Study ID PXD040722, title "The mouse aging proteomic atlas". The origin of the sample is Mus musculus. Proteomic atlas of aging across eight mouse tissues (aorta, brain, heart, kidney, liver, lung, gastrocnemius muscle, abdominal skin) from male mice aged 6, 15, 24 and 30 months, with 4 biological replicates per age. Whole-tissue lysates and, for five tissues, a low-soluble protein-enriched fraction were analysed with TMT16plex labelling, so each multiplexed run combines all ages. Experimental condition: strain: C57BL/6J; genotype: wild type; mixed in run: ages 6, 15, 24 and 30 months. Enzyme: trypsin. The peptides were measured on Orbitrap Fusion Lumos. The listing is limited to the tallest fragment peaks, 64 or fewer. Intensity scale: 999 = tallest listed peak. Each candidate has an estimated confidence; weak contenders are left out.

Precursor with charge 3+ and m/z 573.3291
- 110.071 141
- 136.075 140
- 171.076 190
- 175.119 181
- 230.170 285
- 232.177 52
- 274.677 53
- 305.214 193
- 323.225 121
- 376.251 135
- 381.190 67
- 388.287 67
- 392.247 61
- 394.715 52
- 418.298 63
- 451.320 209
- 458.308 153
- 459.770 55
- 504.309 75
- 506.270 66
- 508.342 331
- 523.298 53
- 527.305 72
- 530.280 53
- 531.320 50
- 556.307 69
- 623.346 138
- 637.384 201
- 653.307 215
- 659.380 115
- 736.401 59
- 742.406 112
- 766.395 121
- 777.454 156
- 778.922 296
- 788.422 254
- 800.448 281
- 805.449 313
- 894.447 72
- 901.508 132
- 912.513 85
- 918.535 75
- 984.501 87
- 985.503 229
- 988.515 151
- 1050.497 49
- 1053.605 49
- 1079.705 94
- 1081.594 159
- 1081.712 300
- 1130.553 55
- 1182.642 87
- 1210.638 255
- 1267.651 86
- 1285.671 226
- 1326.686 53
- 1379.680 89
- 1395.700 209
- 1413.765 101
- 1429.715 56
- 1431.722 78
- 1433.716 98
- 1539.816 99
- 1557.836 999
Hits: {"[TMTpro]-SRQEIYEGK[TMTpro]": 0.99}
Precursor error: -0.1 ppm
Bonds covered: 7 of 8
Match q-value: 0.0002
Protein match: Centrosomal protein POC5 (Poc5, Q9DBS8)
Location: 246-254
Protein's organism: Mus musculus
Observed mass: 1716.965 Da
Marked peaks: 136.075 imm Y, 274.677 b2^2, 305.214 intact tag, 392.247 b1, 394.715 b4-NH3^2, 451.320 y1, 459.770 b5^2, 508.342 y2, 531.320 b2-NH3, 637.384 y3, 659.380 b3-NH3, 777.454 a4, 788.422 b4-NH3, 800.448 y4, 805.449 b4, 901.508 b5-NH3, 918.535 b5, 1053.605 a6, 1081.594 b6, 1182.642 a7, 1210.638 b7, 1267.651 b8